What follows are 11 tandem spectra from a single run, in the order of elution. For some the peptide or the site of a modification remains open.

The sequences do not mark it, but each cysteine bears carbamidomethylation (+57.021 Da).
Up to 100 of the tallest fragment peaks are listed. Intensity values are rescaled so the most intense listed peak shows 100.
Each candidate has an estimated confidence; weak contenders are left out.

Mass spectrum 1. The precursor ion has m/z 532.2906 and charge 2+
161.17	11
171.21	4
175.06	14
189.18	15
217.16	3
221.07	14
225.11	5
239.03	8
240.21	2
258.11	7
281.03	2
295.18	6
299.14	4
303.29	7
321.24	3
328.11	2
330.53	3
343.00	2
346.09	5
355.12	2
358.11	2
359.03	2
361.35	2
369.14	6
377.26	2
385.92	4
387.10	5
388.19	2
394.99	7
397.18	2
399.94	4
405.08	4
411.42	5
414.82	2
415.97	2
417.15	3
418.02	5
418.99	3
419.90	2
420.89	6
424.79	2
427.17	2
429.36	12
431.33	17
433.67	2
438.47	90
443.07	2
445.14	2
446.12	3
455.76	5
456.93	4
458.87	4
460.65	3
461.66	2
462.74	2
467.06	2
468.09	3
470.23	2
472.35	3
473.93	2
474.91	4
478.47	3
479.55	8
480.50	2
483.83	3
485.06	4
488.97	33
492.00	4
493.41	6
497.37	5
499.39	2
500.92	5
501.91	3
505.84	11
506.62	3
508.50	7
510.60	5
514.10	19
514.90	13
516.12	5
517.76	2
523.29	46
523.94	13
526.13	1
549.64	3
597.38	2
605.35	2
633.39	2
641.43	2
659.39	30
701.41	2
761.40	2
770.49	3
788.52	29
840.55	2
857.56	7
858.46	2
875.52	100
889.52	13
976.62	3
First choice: no confident match

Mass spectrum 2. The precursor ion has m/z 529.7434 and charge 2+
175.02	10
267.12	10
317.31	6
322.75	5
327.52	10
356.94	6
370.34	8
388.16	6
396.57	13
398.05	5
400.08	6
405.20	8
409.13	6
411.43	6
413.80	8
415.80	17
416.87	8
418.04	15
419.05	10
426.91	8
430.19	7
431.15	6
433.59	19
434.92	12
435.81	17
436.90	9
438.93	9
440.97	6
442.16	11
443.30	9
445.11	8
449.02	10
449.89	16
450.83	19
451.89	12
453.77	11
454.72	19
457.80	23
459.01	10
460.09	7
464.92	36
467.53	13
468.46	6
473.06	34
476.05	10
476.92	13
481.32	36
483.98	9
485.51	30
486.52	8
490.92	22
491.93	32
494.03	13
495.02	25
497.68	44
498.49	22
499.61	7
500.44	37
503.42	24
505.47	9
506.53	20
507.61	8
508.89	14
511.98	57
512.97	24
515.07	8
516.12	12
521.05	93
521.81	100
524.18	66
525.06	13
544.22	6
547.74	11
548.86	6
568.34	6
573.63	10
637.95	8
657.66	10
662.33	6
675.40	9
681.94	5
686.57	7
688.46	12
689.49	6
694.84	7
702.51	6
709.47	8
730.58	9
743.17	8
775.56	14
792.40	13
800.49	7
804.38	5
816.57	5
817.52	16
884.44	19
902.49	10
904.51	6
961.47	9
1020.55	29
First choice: not identified

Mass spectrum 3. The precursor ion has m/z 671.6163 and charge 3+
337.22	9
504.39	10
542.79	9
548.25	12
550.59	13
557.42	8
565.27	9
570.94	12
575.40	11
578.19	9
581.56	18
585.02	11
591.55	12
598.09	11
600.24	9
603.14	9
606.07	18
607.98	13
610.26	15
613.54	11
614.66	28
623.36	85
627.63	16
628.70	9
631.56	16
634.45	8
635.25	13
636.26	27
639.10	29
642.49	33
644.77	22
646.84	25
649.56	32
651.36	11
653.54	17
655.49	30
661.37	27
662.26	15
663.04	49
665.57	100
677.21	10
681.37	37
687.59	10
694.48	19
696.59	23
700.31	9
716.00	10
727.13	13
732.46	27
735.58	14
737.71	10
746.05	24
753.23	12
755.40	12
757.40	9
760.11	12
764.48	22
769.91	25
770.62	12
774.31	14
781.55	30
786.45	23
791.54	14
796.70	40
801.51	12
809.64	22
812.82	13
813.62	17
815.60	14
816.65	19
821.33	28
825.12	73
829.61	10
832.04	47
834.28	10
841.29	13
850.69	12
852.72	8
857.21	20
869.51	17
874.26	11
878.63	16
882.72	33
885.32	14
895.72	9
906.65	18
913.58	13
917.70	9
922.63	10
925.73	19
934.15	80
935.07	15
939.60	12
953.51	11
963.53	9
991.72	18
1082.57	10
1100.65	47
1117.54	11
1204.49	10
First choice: SGGYSSSRDYGSQGGYNDR
Conf.: 95%
Molecular formula: C81H117N27O34
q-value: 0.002
Identified fragments: p-H2O^3+ = 665.57, y6 = 681.37, y12^2+ = 694.48, y14^2+ = 781.55, y15^2+ = 825.12, y16^2+ = 906.65, y9 = 953.51, y18^2+ = 963.53, b11 = 1117.54, b12 = 1204.49

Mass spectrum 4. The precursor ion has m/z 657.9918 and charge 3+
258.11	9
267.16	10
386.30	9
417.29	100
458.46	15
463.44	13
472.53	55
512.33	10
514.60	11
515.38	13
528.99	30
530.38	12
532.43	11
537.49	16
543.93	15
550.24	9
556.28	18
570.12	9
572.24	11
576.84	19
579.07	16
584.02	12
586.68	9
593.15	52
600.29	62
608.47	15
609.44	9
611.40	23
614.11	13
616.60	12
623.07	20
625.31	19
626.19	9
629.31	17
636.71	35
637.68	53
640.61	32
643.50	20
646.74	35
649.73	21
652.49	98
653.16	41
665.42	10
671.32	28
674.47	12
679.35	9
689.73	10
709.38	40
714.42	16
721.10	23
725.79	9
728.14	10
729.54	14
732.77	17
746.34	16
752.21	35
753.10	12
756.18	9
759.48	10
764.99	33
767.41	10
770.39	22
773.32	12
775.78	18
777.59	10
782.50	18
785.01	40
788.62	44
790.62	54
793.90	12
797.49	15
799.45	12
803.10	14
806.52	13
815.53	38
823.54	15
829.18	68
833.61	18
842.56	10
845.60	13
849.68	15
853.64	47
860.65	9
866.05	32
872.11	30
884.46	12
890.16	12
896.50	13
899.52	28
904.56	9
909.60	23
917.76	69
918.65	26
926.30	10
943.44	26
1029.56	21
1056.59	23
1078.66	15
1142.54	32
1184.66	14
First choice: HEARFSSQLQQQQQEK
Conf.: 99%
Molecular formula: C82H130N28O29
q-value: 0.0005
Identified fragments: b2 = 267.16, b8^2+ = 472.53, b9^2+ = 528.99, y4 = 532.43, b10^2+ = 593.15, y10^2+ = 623.07, b12^2+ = 721.10, y6-H2O = 770.39, b13^2+ = 785.01, y6 = 788.62, b7 = 815.53, y14^2+ = 853.64, y15^2+ = 917.76, b8 = 943.44, y8 = 1029.56, b9 = 1056.59, b10 = 1184.66

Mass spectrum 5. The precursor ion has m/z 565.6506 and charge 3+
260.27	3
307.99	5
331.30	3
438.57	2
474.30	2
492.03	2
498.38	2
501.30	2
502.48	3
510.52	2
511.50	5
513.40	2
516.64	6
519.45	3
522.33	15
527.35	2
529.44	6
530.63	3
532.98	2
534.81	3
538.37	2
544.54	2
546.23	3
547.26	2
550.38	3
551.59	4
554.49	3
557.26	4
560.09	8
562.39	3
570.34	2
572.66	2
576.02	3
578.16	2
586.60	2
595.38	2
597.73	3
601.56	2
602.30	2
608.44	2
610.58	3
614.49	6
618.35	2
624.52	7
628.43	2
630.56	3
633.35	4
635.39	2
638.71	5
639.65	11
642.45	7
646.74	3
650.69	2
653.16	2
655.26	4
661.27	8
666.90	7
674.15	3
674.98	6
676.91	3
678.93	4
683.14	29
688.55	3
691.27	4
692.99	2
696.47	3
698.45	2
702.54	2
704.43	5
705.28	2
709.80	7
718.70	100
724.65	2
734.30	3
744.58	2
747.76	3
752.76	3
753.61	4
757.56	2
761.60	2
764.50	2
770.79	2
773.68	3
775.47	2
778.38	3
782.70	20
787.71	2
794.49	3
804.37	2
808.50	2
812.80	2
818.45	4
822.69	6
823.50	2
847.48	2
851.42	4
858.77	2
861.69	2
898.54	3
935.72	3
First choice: not identified

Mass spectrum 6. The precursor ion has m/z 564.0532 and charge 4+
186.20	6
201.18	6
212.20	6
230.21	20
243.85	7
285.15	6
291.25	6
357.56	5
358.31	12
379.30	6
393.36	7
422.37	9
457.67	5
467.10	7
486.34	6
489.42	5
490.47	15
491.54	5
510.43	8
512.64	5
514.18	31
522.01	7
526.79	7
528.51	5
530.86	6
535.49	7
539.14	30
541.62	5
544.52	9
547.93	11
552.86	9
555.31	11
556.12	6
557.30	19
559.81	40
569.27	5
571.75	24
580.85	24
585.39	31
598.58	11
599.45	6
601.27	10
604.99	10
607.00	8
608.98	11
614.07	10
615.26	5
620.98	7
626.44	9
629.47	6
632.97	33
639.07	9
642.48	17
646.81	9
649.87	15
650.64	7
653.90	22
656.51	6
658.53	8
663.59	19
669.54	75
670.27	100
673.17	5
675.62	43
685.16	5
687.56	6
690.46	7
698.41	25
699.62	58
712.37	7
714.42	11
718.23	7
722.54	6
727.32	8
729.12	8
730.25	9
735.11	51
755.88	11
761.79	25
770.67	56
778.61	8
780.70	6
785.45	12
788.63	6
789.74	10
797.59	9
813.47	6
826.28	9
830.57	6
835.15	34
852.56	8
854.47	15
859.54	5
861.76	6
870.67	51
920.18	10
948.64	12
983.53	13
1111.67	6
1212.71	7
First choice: no confident match

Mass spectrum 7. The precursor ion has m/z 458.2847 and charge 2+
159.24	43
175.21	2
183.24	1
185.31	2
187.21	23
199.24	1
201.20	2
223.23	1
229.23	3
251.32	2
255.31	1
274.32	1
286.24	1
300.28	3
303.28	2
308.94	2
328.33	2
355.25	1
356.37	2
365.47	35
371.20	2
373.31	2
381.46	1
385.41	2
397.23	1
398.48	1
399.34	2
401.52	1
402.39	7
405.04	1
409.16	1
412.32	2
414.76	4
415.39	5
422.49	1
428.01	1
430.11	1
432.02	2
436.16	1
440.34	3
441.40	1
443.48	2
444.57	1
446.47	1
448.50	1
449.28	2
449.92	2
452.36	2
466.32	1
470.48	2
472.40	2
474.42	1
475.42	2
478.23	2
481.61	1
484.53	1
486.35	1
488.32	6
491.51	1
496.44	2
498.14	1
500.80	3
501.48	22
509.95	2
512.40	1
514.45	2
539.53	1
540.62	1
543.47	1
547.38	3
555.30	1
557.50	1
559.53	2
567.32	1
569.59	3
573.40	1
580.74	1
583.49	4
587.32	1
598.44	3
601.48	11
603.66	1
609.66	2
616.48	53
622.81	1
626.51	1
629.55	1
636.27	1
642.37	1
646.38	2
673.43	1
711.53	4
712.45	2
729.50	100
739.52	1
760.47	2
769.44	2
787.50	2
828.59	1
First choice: SVIANKVGK
Conf.: 85%
Molecular formula: C40H74N12O12
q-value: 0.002
Identified fragments: a2 = 159.24, b2 = 187.21, b3 = 300.28, y3 = 303.28, y6^2+ = 308.94, y7^2+ = 365.47, y6-H2O = 598.44, y6 = 616.48, y7-H2O = 711.53, y7 = 729.50, b8 = 769.44

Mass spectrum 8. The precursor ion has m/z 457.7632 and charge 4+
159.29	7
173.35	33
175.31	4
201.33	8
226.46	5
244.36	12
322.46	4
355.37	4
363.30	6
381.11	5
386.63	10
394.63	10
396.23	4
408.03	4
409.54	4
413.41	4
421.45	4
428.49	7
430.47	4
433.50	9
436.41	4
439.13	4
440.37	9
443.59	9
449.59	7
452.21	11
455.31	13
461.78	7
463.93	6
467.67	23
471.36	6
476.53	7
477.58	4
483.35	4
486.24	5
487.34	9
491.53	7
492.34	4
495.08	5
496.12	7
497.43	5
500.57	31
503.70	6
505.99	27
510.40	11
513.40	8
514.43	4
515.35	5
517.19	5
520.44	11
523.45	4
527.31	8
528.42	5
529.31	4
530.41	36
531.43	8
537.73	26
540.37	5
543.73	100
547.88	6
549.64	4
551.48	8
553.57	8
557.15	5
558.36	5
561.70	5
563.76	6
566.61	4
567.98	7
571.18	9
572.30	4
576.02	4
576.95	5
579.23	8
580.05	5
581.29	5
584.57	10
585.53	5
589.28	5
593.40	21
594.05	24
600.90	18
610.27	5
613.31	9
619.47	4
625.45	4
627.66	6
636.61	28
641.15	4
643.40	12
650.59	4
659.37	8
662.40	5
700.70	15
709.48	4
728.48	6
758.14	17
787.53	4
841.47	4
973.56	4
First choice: unidentified

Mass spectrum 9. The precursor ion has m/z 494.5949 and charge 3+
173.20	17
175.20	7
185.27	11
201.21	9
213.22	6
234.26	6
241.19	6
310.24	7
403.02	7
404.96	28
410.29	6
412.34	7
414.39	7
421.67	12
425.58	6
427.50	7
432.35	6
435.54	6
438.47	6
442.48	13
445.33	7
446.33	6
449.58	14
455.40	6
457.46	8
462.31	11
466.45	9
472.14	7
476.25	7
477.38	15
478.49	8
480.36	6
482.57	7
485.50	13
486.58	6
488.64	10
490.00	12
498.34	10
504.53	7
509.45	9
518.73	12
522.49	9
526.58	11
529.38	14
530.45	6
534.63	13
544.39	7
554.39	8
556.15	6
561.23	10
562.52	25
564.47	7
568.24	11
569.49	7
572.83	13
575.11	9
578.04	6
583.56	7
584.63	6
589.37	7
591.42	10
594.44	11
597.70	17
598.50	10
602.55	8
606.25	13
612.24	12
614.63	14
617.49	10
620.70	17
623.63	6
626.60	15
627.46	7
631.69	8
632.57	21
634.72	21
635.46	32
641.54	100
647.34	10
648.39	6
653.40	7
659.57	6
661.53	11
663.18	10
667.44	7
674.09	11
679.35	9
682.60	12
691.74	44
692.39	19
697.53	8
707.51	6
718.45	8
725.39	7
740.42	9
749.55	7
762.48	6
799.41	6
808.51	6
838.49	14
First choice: VTSASLDGSLGRYR
Conf.: 98%
Molecular formula: C62H104N20O22
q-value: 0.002
Identified fragments: a2 = 173.20, y1 = 175.20, b2 = 201.21, y7^2+ = 404.96, y8^2+ = 462.31, b10^2+ = 466.45, y9^2+ = 518.73, y10^2+ = 562.52, b12^2+ = 572.83, y12^2+ = 641.54, y13^2+ = 691.74, y7 = 808.51

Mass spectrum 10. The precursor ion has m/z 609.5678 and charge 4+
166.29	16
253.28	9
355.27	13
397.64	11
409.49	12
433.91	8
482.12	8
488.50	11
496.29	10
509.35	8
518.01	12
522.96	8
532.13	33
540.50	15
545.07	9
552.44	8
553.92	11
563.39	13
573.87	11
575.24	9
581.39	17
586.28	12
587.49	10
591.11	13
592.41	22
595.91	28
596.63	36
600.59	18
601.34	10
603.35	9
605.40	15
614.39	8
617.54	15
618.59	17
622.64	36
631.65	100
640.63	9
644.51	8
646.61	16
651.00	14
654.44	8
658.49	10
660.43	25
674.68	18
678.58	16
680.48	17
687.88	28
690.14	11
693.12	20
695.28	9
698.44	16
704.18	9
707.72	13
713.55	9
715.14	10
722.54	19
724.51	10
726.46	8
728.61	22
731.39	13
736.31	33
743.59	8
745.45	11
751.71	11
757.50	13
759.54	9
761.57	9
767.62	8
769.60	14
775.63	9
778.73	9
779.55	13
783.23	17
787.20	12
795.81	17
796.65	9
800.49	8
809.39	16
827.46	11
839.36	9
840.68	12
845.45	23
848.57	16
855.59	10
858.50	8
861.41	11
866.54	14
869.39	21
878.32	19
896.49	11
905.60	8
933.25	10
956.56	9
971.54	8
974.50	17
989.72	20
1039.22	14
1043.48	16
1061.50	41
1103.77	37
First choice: unidentified

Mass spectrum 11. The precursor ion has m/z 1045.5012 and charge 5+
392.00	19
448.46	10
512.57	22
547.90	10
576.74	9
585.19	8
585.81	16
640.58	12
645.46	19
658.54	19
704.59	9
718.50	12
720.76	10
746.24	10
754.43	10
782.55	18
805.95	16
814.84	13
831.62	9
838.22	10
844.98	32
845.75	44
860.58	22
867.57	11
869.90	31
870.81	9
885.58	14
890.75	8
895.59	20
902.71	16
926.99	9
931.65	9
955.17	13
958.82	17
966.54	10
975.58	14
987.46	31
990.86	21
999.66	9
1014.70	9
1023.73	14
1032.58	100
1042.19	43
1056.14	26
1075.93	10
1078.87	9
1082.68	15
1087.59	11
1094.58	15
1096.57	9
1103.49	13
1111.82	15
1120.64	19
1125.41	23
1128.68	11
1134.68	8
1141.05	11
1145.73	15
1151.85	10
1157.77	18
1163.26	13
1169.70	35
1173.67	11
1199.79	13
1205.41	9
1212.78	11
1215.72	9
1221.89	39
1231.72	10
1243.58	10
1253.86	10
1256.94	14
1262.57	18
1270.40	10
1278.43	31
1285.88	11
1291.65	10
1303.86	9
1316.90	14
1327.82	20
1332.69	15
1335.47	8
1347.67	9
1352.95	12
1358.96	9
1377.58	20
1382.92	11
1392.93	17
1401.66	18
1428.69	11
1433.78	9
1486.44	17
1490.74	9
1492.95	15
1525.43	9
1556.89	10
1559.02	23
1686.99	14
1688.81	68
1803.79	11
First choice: unidentified

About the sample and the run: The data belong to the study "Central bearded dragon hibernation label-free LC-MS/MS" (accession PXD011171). In terms of species, the sample is from Pogona vitticeps. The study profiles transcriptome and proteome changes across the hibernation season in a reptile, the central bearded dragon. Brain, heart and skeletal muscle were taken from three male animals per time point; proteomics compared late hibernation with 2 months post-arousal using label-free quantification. Enzyme: trypsin. Instrument = Orbitrap Fusion Lumos. Fragment tolerance: 0.5 m/z.